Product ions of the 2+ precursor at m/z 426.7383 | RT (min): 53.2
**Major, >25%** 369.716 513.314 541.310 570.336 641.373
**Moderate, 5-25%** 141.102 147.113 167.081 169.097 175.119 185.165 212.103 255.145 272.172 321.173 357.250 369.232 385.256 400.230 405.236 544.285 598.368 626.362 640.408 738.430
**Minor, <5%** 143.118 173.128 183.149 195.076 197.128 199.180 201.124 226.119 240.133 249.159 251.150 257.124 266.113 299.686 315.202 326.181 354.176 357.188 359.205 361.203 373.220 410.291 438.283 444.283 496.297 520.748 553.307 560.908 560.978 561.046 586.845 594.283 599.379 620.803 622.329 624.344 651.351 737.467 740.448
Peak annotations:
  175.12 y1+
  272.17 y2+
  385.26 y3+
  513.31 y4+
  570.34 y5+
  641.37 y6+
  738.43 y7+
  369.72 y7++
  212.10 b2+
  553.31 y5-NH3+
  624.34 y6-NH3+
  361.20 y7-NH3++
  255.15 a3+
  141.10 int PA-CO
  169.10 int PA
  226.12 int PAG
  257.12 int AGQ
  354.18 int PAGQ
Top candidate: (+43.01)-APAGQLPR
How sure: 0.99
Other contenders: n/a
Mods: carbamylation on the N-terminus
Molecular formula: C36H61N13O11
Theoretical neutral mass: 851.4614 Da
Intensity explained: 68%
Bonds covered: 7 of 7
Organism: Homo sapiens

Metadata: This sample is of Homo sapiens origin. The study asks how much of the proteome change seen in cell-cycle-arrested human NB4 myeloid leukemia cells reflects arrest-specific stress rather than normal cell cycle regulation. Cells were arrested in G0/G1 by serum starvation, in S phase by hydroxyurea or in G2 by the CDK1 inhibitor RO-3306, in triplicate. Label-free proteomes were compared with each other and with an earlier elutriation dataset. Recorded for this sample: strain: NB4; material: cells; medium: RPMI-1640; method: label-free nanoLC-MS/MS, Q Exactive, Top10 HCD. Protein digestion was performed with trypsin. Fragmentation mode: HCD.